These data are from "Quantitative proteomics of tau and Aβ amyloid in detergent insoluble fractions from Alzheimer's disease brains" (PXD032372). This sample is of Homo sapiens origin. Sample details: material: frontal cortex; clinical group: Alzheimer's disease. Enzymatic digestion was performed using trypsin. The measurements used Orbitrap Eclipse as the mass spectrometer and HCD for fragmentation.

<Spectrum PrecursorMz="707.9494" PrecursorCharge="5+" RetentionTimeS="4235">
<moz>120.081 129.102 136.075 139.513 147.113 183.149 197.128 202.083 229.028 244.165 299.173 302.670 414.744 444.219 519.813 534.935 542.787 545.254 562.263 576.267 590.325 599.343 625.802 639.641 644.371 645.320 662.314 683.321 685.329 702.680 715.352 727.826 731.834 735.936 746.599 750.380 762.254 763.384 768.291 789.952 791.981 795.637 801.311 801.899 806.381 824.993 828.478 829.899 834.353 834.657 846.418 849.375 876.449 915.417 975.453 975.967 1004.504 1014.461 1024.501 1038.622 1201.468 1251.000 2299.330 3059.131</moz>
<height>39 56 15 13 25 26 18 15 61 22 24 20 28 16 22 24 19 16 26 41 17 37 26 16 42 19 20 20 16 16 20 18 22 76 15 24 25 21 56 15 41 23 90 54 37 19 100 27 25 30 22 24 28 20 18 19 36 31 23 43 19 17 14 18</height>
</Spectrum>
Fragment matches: 129.102 y1-H2O, 801.899 y14++, 576.267 b9++, 120.081 Imm-F, 1014.461 b8, 829.899 b14-H2O++, 625.802 b10++, 147.113 y1, 534.935 y14+++, 750.380 y7, 731.834 b12++, 645.320 b16+++, 685.329 y29^5, 444.219 y8++, 136.075 Imm-Y
Peptide call: LRHEFDSEHVPDLTKEPYVQDIHSVGSLC[+57.0215]K - fairly confident, 90%
Mods: carbamidomethylation on C29; Formula: C155H239N43O50S; Calculated mass: 3534.7202 Da; Precursor error: -2.7 ppm; Explained intensity: 24%; Bond coverage: 9 of 29; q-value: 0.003; Protein match: Rho GTPase-activating protein 32 (ARHGAP32, A7KAX9); Taxon: Homo sapiens; Precursor neutral mass: 3534.711 Da